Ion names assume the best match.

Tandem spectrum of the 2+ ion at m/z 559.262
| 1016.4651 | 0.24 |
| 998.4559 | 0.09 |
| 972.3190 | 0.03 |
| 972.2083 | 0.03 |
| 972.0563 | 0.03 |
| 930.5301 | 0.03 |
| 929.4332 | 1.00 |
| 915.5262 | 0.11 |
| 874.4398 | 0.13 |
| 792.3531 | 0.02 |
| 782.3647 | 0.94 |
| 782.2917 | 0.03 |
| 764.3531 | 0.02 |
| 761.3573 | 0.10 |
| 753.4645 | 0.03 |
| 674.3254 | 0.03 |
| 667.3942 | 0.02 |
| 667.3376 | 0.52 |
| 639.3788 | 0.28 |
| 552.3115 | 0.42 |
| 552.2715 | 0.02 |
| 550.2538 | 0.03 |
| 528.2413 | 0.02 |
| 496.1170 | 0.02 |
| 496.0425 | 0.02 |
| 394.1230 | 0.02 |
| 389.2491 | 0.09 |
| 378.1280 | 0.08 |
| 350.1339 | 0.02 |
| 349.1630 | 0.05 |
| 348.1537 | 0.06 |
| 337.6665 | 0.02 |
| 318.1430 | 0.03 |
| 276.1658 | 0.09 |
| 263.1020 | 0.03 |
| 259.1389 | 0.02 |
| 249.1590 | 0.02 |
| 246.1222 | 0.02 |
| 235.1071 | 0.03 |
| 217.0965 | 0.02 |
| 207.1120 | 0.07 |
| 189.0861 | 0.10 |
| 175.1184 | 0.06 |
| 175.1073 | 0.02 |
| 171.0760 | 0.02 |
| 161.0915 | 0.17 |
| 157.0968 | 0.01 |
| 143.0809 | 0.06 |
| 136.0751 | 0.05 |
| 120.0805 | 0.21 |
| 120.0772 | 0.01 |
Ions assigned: y1 175.1184 | y2 276.1658 | y3 389.2491 | y4 552.3115 | y5 667.3376 | y6 782.3647 | y7 929.4332 | y8 1016.4651 | b2 189.0861 | y2-NH3 259.1389 | y6-H2O 764.3531 | y8-H2O 998.4559 | b2-H2O 171.0760 | b3-H2O 318.1430 | a2 161.0915 | precursor-H2O^2 550.2538 | internal-SF-CO 207.1120 | internal-SF-H2O 217.0965 | internal-SF 235.1071 | internal-FD 263.1020 | internal-SFD 350.1339 | internal-FDD 378.1280 | internal-DDY 394.1230 | F immonium 120.0805 | Y immonium 136.0751
Proposed peptide: TSFDDYITR
ID confidence: secure, 99%
Mods: none; Share of listed intensity explained: 78%; Bonds covered: 8 of 8; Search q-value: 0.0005; Taxon: Spironucleus salmonicida; Measured neutral mass: 1116.509 Da

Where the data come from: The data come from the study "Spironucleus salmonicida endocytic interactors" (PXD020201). organism=Spironucleus salmonicida. Digest: trypsin. Run on Orbitrap Fusion Lumos.